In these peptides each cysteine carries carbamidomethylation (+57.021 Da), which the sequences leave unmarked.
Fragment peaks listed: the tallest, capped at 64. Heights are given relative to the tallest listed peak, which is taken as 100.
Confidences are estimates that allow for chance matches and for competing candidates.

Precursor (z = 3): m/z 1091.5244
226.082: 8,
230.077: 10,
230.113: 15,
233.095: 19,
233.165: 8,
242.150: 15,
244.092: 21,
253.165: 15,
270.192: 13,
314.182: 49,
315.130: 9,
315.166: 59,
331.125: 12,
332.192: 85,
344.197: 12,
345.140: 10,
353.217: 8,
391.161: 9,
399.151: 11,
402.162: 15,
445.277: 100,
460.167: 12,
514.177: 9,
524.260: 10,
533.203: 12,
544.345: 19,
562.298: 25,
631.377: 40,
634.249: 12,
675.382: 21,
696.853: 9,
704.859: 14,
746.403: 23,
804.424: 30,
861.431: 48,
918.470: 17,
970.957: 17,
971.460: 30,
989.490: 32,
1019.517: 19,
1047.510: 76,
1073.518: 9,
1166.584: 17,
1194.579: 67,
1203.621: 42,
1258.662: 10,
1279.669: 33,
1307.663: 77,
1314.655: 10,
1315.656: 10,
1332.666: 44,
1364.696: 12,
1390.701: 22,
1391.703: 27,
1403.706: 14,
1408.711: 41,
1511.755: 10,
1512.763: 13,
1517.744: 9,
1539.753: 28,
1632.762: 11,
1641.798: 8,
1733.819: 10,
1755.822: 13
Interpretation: LRYELENEFLTMTDNAELTQDDSVIQGK [99%]
Mods: none | Error: -1.2 ppm | Matched intensity: 93% | Bonds covered: 22 of 27 | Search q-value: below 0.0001 | From protein: Lipopolysaccharide export system protein LptA (lptA, B6EMA4) | Organism: Aliivibrio salmonicida | Precursor neutral mass: 3271.551 Da | Residues whose order the peaks leave open: L1-R2, Y3-E4, L18-T19, Q26-K28
Fragment matches:
ion	m/z
y3 +QGK	332.192
y4 +I	445.277
y5 +V	544.345
y6 +S	631.377
y7 +D	746.403
y8 +D	861.431
y9 +Q	989.490
y11 +LT	1203.621
y12 +E	1332.666
y13 +A	1403.706
y14 +N	1517.744
y15 +D	1632.762
y16 +T	1733.819
b2 +LR	270.192
b4 +YE	562.298
b5 +L	675.382
b6 +E	804.424
b7 +N	918.470
b8 +E	1047.510
b8^2+	524.260
b9 +F	1194.579
b10 +L	1307.663
b11 +T	1408.711
b11^2+	704.859
b12 +M	1539.753
b14 +TD	1755.822
b16^2+ +NA	970.957
y3-H2O	314.182
y3-NH3	315.166
y10-NH3	1073.518
y12-H2O	1314.655
b2-NH3	253.165
b11-H2O	1390.701
a8	1019.517
a9	1166.584
a10	1279.669
a12	1511.755
int(EN-H2O)	226.082
int(DN)	230.077
int(TQ)	230.113
int(TM)	233.095
int(IQ)	242.150
int(EN)	244.092
int(NAE)	315.130
int(TDN)	331.125
int(TQD)	345.140
int(NEF)	391.161
int(TDNA)	402.162
int(TQDD)	460.167
b16^2+ isotope	971.460
y12-H2O isotope	1315.656
b11-H2O isotope	1391.703
a12 isotope	1512.763

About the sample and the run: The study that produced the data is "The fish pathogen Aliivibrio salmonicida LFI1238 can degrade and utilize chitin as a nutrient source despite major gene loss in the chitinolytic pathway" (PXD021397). The specimen is from Aliivibrio salmonicida LFI1238. Sample details: strain: LFI1238; medium: minimal medium with 1% beta-chitin as sole carbon source; time: mid-exponential phase. The proteins had been digested by trypsin. Fragmentation was carried out by HCD, with Q Exactive as the instrument.